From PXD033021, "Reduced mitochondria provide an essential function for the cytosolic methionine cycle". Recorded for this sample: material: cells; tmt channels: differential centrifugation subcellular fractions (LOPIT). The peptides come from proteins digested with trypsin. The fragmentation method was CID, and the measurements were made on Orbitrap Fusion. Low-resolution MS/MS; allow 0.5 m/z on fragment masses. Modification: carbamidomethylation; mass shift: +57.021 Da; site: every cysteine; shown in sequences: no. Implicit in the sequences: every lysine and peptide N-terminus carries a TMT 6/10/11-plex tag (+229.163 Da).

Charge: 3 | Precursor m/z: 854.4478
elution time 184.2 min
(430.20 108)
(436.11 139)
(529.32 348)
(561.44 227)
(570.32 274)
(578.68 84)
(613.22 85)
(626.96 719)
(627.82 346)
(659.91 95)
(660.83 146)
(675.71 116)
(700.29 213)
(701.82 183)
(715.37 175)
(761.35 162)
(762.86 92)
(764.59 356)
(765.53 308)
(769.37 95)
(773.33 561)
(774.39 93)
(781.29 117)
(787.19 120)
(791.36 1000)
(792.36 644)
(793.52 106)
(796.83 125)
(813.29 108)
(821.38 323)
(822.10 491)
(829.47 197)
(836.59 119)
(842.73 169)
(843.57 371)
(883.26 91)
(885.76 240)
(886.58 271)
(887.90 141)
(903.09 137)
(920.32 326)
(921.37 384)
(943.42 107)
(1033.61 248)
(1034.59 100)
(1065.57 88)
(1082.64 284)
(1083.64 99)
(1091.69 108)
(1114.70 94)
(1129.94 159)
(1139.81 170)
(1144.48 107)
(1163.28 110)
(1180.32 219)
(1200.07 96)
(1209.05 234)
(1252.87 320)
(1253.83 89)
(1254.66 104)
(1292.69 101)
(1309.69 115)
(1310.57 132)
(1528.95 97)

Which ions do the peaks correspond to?
430.20 = b2, 529.32 = b3, 626.96 = b10++, 700.29 = b11++, 715.37 = b4, 791.36 = y7, 792.36 = y7 isotope, 821.38 = b13++, 829.47 = b5, 886.58 = b6, 920.32 = y8, 1033.61 = y9, 1034.59 = y9 isotope, 1082.64 = b8, 1083.64 = b8 isotope, 1139.81 = b9, 1252.87 = b10, 1253.83 = b10 isotope, 1309.69 = y11, 1528.95 = b12

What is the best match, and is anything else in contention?
TVVWNGPVGIFEIEPFNQGTQ
ID confidence: confident, 99%

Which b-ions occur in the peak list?
b2, b3, b4, b5, b6, b8, b9, b10, b11, b12 and b13.

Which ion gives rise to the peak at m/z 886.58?
m/z 886.58, ion b6, the first 6 residues (TVVWNG), charge 1+.